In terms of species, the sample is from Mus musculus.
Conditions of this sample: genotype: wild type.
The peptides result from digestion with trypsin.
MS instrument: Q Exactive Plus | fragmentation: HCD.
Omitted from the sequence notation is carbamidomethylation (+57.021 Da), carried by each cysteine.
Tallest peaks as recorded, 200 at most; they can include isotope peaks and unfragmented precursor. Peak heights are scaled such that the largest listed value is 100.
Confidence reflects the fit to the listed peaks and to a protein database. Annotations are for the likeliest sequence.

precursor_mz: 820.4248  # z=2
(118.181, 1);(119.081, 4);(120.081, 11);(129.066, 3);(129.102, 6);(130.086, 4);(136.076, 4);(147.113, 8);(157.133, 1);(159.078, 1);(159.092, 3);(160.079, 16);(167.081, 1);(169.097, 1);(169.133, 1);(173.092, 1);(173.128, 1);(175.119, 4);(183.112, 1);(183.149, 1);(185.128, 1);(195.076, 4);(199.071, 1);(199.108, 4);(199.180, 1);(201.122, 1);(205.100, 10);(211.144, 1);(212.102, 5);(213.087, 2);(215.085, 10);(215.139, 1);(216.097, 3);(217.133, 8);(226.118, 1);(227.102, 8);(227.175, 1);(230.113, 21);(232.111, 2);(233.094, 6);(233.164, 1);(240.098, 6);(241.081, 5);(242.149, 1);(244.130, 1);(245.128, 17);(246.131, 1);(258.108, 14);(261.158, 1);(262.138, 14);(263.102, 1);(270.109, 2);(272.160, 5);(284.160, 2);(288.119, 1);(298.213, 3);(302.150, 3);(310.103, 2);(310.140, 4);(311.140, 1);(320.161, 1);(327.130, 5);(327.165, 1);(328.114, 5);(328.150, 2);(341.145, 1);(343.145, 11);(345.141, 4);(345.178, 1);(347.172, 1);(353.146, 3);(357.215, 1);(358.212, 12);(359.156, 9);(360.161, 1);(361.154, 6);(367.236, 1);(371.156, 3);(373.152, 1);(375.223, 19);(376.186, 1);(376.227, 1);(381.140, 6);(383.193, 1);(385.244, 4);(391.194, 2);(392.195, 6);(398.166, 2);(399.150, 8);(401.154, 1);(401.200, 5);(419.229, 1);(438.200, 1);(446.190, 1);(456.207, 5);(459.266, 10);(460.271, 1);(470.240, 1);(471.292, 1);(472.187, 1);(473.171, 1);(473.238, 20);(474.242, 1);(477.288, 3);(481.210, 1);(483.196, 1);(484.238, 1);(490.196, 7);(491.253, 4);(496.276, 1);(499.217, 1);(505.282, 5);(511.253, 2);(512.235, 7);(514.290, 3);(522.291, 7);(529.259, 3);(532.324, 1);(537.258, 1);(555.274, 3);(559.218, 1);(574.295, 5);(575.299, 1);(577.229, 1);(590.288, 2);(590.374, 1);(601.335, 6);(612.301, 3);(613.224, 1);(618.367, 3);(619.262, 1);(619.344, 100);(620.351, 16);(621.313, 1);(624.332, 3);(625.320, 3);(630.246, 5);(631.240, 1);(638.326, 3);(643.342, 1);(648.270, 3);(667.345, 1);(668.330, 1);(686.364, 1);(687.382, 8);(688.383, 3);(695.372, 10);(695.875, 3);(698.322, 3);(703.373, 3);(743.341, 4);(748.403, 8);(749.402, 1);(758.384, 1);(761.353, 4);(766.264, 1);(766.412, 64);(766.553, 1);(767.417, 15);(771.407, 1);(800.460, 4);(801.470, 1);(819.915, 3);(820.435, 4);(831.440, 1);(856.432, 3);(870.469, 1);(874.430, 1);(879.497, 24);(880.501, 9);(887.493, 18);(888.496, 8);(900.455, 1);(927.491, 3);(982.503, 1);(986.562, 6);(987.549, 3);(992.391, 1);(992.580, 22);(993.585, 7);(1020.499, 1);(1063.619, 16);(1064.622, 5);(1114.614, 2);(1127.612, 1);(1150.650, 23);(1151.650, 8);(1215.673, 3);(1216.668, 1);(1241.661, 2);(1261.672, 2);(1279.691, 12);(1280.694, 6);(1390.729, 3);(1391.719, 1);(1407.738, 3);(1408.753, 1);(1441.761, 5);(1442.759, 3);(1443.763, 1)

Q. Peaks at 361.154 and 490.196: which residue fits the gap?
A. The difference is 129.042, which corresponds to glutamate (E), residue mass 129.043.

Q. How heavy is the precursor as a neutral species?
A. It comes to 1638.835 Da, via (m/z − 1.00728) × 2.

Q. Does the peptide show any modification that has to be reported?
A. Yes; deamidation on N13.

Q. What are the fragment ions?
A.
147.11	y1 +K
262.14	y2 +N[+0.9840]
375.22	y3 +L
522.29	y4 +F
619.34	y5 +P
766.41	y6 +F
879.50	y7 +I
992.58	y8 +L
1063.62	y9 +A
1150.65	y10 +S
1279.69	y11 +E
1407.74	y12 +Q
233.09	b2 +MT
361.15	b3 +Q
490.20	b4 +E
577.23	b5 +S
648.27	b6 +A
761.35	b7 +L
874.43	b8 +I
129.10	y1-H2O
130.09	y1-NH3
244.13	y2-H2O
357.22	y3-H2O
1261.67	y11-H2O
1390.73	y12-NH3
695.37	y12-H2O²⁺
215.09	b2-H2O
343.15	b3-H2O
472.19	b4-H2O
473.17	b4-NH3
559.22	b5-H2O
631.24	b6-NH3
743.34	b7-H2O
205.10	a2
157.13	internal AL-CO
159.08	internal SA
185.13	internal AL
199.18	internal LI-CO
212.10	internal TQ-H2O
217.13	internal FP-CO
227.18	internal LI
230.11	internal TQ
233.16	internal IF-CO
240.10	internal QE-H2O
245.13	internal FP
258.11	internal QE
261.16	internal IF
270.11	internal ESA-H2O
272.16	internal SAL
288.12	internal ESA
298.21	internal ALI
327.13	internal QES-H2O
341.15	internal TQE-H2O
345.14	internal QES
358.21	internal IFP
359.16	internal TQE
376.19	internal FLN[+0.9840]
385.24	internal SALI
392.20	internal FPF
401.20	internal ESAL
446.19	internal TQES
473.24	internal PFLN[+0.9840]
505.28	internal IFPF
120.08	imm(F)
246.13	internal FP M+1
360.16	internal TQE M+1
376.23	y3 M+1
474.24	internal PFLN[+0.9840] M+1
620.35	y5 M+1
695.88	y12-H2O²⁺ M+1
767.42	y6 M+1
880.50	y7 M+1
993.59	y8 M+1
1064.62	y9 M+1
1151.65	y10 M+1
1280.69	y11 M+1
1408.75	y12 M+1

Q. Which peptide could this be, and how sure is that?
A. MTQESALIFPFLN[+0.9840]K
Probability correct: 0.99

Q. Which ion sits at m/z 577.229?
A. The annotation at m/z 577.229 is b5, which stands for the first 5 residues (MTQES), charge 1+.

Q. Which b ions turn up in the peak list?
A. b2, b3, b4, b5, b6, b7 and b8.